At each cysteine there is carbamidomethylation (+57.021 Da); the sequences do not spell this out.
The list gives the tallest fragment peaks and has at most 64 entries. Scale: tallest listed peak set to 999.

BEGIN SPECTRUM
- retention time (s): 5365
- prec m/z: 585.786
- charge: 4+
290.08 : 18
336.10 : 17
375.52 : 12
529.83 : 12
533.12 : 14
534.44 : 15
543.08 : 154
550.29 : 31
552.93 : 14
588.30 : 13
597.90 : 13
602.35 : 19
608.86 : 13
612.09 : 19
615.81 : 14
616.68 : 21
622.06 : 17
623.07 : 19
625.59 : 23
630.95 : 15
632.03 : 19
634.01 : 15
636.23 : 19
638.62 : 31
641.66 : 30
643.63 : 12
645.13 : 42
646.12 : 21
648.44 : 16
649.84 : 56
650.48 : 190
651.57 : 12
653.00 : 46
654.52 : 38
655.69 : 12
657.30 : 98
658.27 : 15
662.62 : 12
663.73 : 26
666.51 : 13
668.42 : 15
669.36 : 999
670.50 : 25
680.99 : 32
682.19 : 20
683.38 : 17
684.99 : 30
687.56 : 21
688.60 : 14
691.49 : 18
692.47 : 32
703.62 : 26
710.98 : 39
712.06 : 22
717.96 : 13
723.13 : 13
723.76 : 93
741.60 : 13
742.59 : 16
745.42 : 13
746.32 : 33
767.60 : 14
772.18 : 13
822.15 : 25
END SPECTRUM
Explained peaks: y10(2+) = 654.52, y11(2+) +I = 710.98, y15(3+) = 650.48, y16(3+) +G = 669.36, y17(3+) or b12-NH3(2+) = 723.76
Plausible peptides: {"DGYGWNNLILRCEFSKPRD": "secure, 99%"}
Elemental formula: C103H154N30O31S | Bonds covered: 4 of 18 | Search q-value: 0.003 | Source protein: Eukaryotic translation initiation factor 3 subunit G (tif35, P78795) | Protein's organism: Schizosaccharomyces pombe | Observed mass: 2339.115 Da | Residues the ladder does not order: D1-Y3, W5-L8, L10-D19

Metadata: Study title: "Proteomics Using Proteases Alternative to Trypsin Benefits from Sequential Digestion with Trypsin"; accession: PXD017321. Sample source (organism): Schizosaccharomyces pombe OY26. Sample conditions: strain: oy26; material: whole cell lysate; extract: in-gel digest with AspN. The protease used was Asp-N. Recorded with CID fragmentation (instrument: LTQ Orbitrap Elite). Expect fragment mass errors of up to 0.5 m/z.